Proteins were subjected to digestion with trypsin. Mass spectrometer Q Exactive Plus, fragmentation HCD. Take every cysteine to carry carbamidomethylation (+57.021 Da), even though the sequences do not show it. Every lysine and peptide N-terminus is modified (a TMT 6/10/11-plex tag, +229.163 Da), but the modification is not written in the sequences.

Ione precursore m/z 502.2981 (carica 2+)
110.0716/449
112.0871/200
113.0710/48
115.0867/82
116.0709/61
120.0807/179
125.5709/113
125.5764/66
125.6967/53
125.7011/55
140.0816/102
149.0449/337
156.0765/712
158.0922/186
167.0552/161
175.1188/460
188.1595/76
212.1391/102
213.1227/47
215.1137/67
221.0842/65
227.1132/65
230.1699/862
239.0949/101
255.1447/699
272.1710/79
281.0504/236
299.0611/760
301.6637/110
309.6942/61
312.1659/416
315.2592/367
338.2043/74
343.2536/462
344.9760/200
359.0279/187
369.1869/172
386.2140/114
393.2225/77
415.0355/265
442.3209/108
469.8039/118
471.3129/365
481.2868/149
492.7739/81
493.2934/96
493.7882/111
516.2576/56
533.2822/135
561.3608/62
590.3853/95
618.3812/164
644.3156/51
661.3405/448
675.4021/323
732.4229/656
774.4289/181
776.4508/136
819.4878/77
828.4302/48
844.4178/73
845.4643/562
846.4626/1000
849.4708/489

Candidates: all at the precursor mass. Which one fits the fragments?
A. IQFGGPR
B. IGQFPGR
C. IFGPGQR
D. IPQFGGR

Chosen: A (IQFGGPR). The matched b and y ions number 10 for A, 4 for B, 3 for C and 3 for D.

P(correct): 99%
Peak labels: [(175.1188, "y1"), (272.1710, "y2"), (386.2140, "y4"), (533.2822, "y5"), (661.3405, "y6"), (343.2536, "b1"), (471.3129, "b2"), (618.3812, "b3"), (675.4021, "b4"), (732.4229, "b5"), (158.0922, "y1-NH3"), (255.1447, "y2-NH3"), (312.1659, "y3-NH3"), (369.1869, "y4-NH3"), (516.2576, "y5-NH3"), (644.3156, "y6-NH3"), (315.2592, "a1"), (590.3853, "a3"), (493.2934, "parent-H2O^2"), (493.7882, "parent-NH3^2"), (112.0871, "imm. R-NH3"), (120.0807, "imm. F"), (230.1699, "intact tag")]